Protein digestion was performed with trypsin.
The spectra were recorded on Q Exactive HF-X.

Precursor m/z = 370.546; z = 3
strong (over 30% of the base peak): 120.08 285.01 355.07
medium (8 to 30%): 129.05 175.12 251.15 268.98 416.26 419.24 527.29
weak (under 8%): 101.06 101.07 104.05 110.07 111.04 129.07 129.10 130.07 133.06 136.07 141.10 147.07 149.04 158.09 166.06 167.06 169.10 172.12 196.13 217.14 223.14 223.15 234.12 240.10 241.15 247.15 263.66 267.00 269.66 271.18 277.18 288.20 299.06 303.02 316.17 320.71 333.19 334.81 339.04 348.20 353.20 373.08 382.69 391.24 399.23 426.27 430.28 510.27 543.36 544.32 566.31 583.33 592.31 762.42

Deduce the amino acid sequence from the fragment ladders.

A neutral mass of 1108.616 Da follows from the precursor at m/z 370.546 with charge 3+.

y ions, from the C-terminus, starting at water plus a proton (19.018):
y1 175.12: +156.10 = R
y2 288.20: +113.08 = L/I
y3 416.26: +128.06 = Q
y4 544.32: +128.06 = Q
y6 762.42: +218.10 = a gap, perhaps A + F
Going from the last y ion to the whole peptide (MH+): 347.20 = an unresolved gap

b series (read from the N-terminus; start 1.007, a proton):
b2 251.15: +250.14 = a gap, perhaps H + L/I
b3 348.20: +97.05 = P
b4 419.24: +71.04 = A
b5 566.31: +147.07 = F

So far the sequence reads [gap 250.14]PAFQQLR, with masses in place of the unread parts. L is written for L/I.

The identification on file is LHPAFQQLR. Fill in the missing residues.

Gap 250.14 -> LH (250.143)
Whole peptide: calculated 1108.614 Da, measured 1108.616.

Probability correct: 99%
Fragment ions: Q immonium 101.07, H immonium 110.07, F immonium 120.08, y1-NH3 158.09, y1 175.12, a2 223.15, b2 251.15, y2-NH3 271.18, y2 288.20, int. PAF 316.17, b3 348.20, a4 391.24, y3-NH3 399.23, y3 416.26, b4 419.24, y4-NH3 527.29, y4 544.32, b5 566.31, y6 762.42